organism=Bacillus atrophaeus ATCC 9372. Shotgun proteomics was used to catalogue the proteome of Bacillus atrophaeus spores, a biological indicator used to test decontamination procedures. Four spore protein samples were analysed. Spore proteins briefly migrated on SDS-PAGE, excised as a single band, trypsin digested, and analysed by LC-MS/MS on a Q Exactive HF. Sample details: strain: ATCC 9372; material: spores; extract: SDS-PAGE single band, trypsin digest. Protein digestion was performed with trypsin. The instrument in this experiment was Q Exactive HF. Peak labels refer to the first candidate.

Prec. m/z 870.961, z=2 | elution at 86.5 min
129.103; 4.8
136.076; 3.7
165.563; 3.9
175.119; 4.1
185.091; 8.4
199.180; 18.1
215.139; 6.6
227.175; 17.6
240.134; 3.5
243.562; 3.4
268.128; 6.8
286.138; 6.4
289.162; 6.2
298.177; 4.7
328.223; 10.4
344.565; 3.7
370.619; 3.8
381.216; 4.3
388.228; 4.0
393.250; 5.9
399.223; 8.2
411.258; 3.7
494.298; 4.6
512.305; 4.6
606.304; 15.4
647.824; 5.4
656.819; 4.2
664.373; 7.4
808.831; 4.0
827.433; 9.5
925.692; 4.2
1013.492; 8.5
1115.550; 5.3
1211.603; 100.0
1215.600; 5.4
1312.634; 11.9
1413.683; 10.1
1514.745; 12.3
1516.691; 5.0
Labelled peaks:
136.076 immonium Y
175.119 y1
199.180 a2
215.139 int. LT
227.175 b2
289.162 y2
328.223 b3
388.228 y3
411.258 b4-H2O
512.305 b5-H2O
606.304 y10 2+
647.824 y11-H2O 2+
656.819 y11 2+
664.373 y5
827.433 y6
1013.492 y8
1211.603 y10
1312.634 y11
1413.683 y12
1514.745 y13
Top hit: ILTTTPTGEYYIVNR
Match confidence: near certain
Molecular formula: C79H125N19O25
Theoretical neutral mass: 1739.9094 Da
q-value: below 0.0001
Species: Bacillus atrophaeus
Order not fixed by the main ion series: P6-T7, G8-E9, Y11-I12